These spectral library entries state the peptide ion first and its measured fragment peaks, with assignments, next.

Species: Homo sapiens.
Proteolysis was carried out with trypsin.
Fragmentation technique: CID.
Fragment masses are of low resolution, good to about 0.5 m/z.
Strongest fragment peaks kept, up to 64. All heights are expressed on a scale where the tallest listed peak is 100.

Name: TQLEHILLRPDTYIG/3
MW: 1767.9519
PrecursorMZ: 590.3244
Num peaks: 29
326.09 1
425.20 3
518.38 3
521.65 1
527.71 3 b13+++
546.55 1
552.76 1
559.48 1
562.49 1
563.54 1
565.48 23 b14+++
567.88 2
571.38 1
572.44 3
573.38 3
574.76 1
577.26 1
580.64 1
581.55 1
700.75 2
706.92 1
709.52 5 b12++
762.03 1
770.34 1
782.13 12 b13-H2O++
791.11 100 b13++
791.86 2
847.50 6 b14++
848.16 1
Certainty: confident, 99%